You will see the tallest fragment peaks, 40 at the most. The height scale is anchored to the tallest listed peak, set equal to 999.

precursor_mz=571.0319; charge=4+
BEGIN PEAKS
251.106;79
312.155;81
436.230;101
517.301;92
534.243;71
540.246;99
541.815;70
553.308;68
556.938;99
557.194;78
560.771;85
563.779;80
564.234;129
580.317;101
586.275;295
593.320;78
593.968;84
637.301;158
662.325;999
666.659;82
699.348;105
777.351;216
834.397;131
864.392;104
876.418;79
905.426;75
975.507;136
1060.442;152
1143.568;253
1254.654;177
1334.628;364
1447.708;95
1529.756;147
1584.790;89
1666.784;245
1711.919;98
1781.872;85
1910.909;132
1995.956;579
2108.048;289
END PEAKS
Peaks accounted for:
436.230	y3 +NFR
662.325	y5 +PE
777.351	y6 +D
876.418	y7 +V
563.779	y9(2+) +LH
1254.654	y10 +K
1666.784	y13 +HC[Carbamidomethyl]D
593.968	y14(3+) +L
1995.956	y16 +SE
312.155	internal-VDP
Candidate peptides:
1. ATLSELHC[Carbamidomethyl]DKLHVDPENFR: confident
Modified residues: carbamidomethylation on C8
Precursor mass error: +1.2 ppm
Cleavages seen: 9 of 18
Species: Homo sapiens
Measured neutral mass: 2280.098 Da
Stretches of unproven order: A1-L3, S4-E5, H7-D9, L11-H12, P15-E16, N17-R19

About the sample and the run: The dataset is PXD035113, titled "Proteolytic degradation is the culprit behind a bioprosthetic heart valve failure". Organism: Homo sapiens. Proteolysis was carried out with trypsin. Tandem mass spectra were obtained on maXis.